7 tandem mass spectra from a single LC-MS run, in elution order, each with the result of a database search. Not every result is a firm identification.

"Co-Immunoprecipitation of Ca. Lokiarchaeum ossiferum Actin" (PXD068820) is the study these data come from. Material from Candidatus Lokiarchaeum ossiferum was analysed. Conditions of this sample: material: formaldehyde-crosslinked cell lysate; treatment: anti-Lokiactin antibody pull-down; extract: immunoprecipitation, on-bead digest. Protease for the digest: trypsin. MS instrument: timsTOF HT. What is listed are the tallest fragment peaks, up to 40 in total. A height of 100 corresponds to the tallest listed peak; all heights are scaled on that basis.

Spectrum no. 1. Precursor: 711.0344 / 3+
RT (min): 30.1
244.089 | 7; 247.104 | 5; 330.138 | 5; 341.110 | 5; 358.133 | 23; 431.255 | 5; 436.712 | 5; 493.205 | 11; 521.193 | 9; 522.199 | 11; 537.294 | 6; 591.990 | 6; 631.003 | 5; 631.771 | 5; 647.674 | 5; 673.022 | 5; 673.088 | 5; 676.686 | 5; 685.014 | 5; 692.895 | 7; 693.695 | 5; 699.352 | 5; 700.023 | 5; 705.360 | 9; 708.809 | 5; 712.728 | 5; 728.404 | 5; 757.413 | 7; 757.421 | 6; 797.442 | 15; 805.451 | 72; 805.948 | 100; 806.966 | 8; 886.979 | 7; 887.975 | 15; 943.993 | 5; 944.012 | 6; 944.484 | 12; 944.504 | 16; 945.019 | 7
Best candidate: DQNYPGAIAIHHPNVAEKR with an M+1 precursor [outside chance]
Neutral mass: 2130.081 Da (M+1 peak)
Ion assignments: b2 at 244.089, a3 at 330.138, b3-NH3 at 341.110, b3 at 358.133, a4 at 493.205, b4 at 521.193, b4 13C at 522.199, y12 2+ at 692.895, y13 2+ at 728.404, y15 2+ at 805.451, y15 2+ 13C at 805.948, y16 2+ at 886.979, y17 2+ at 944.012

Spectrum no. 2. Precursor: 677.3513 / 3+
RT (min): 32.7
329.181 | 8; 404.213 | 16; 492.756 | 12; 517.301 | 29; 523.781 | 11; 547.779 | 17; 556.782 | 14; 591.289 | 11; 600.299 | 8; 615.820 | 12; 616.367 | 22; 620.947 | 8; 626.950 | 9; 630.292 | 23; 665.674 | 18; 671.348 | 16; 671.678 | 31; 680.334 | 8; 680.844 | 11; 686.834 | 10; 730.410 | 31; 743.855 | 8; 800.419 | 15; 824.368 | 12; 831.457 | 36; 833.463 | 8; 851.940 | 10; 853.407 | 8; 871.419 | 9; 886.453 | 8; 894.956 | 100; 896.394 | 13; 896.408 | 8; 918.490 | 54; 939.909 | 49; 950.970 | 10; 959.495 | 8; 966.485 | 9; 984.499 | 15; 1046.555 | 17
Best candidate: IQSLKDDPSQSTNVLGEAK [secure]
Modified residues: none
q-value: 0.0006
Species: Staphylococcus aureus
Neutral mass: 2029.032 Da
Specificity: one end was not made by the enzyme
Ion assignments: b3 at 329.181, y4 at 404.213, b9 2+ at 492.756, y5 at 517.301, y10 2+ at 523.781, b10-H2O 2+ at 547.779, b10 2+ at 556.782, b11-H2O 2+ at 591.289, b11 2+ at 600.299, y12 2+ at 615.820, y6 at 616.367, precursor-H2O 3+ at 671.348, precursor-NH3 3+ at 671.678, y7 at 730.410, b7 at 800.419, y8 at 831.457, y17-NH3 2+ at 886.453, y17 2+ at 894.956, y9 at 918.490, b9-H2O at 966.485, b9 at 984.499, y10 at 1046.555

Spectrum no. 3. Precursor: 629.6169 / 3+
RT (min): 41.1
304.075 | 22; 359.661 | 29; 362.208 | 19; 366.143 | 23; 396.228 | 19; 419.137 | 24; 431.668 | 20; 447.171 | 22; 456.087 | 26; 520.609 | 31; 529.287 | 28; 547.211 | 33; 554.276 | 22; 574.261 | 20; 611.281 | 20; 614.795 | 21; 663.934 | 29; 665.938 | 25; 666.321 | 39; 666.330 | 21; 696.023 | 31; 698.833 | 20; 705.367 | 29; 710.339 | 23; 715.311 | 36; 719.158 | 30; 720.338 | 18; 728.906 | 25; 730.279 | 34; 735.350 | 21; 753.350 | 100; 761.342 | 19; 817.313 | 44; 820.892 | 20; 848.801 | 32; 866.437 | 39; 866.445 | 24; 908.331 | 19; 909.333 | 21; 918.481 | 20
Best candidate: SC[+57.0215]AAAGTEC[+57.0215]LISGW[+3.9949]GNTK [outside chance]
Neutral mass: 1885.829 Da
Ion assignments: y3 at 362.208, y6 at 666.321, b8-H2O at 730.279, y7-H2O at 735.350, y7 at 753.350, y8 at 866.437, b9 at 908.331, b9 13C at 909.333

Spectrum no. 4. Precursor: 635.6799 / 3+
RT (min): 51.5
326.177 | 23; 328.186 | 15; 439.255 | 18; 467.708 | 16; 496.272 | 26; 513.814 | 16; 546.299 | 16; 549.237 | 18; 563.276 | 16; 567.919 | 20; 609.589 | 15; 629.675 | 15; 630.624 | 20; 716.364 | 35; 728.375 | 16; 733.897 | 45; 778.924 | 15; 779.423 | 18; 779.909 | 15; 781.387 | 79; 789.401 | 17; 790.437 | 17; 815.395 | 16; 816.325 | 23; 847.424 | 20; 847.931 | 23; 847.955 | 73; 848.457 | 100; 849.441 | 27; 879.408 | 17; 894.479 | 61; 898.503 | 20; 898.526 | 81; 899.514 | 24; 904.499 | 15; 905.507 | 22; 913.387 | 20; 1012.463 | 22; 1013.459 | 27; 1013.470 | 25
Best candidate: PIDIGGYYKPVEELAIK [secure]
Modified residues: none
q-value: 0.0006
Species: Candidatus Lokiarchaeum
Neutral mass: 1904.018 Da
Ion assignments: b3 at 326.177, b4 at 439.255, b5 at 496.272, y9 2+ at 513.814, precursor-H2O 3+ at 629.675, b7 at 716.364, y13 2+ at 733.897, y14 2+ at 790.437, y15 2+ at 847.955, y15 2+ 13C at 848.457, b8 at 879.408, y8 at 898.526, y16 2+ at 904.499

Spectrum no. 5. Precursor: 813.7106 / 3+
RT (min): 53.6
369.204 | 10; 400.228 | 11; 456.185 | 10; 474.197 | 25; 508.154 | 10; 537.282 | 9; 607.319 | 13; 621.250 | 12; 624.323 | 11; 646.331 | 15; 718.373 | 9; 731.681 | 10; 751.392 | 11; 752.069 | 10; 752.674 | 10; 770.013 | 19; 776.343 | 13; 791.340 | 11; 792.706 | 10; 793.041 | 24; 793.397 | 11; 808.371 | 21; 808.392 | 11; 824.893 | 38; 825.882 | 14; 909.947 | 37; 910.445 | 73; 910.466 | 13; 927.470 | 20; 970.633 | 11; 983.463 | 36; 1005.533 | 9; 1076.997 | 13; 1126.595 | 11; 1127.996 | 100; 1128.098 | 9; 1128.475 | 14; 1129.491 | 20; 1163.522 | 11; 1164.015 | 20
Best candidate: IACDAM[+15.9949]GINEDIYNYLSHPQR [probable]
Modified residues: oxidation on M6
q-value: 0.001
Species: Candidatus Lokiarchaeum
Neutral mass: 2438.110 Da
Ion assignments: y6 2+ at 369.204, y3 at 400.228, b5-H2O at 456.185, b5 at 474.197, y4 at 537.282, y5 at 624.323, b8 at 791.340, y13 2+ at 824.893, y15 2+ at 909.947, y15 2+ 13C at 910.445, y16 2+ at 983.463, y19 2+ at 1127.996, y20 2+ at 1163.522, y20 2+ 13C at 1164.015

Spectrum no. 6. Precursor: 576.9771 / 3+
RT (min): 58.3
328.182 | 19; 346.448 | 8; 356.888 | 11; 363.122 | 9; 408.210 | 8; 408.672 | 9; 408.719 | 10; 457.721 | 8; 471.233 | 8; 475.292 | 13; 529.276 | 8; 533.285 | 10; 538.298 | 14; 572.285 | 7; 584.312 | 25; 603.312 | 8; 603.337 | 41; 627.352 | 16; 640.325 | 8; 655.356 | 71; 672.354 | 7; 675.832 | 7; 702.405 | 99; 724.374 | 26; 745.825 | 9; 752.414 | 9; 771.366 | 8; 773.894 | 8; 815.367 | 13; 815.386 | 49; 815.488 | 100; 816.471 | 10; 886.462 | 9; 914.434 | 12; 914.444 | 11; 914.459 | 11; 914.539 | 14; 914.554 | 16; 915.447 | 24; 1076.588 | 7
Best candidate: GREAGLAC[+57.0215]VIVEVIDK [probable]
Modified residues: carbamidomethylation on C8
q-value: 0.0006
Species: Candidatus Lokiarchaeum
Neutral mass: 1727.909 Da
Specificity: one end was not made by the enzyme
Ion assignments: b7 2+ at 328.182, b5 at 471.233, y9-NH3 2+ at 529.276, b6 at 584.312, y5 at 603.337, b7 at 655.356, y6 at 702.405, b8 at 815.386, y7 at 815.488, a9 at 886.462, b9 at 914.444, y8 at 914.554

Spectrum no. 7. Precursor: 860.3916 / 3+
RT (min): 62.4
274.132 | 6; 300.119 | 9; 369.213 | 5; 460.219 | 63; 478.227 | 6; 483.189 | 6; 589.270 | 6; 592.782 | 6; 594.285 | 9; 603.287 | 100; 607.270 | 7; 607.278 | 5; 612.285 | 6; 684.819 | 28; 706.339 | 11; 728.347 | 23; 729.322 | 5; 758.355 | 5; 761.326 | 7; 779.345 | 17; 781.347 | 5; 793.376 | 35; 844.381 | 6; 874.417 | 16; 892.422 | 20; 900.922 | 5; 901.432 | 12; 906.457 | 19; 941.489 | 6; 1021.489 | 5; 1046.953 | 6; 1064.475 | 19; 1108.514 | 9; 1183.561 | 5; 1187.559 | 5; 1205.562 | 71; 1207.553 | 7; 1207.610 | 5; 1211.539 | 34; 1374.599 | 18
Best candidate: IFCGWVCPTGFM[+15.9949]QDLFGGLGGDSR [outside chance]
Neutral mass: 2578.153 Da
Ion assignments: b5-H2O at 589.270, b5 at 607.270, y13 2+ at 684.819, b6 at 706.339, y14 2+ at 758.355, b10 at 1064.475, y21 2+ at 1108.514, b11 at 1211.539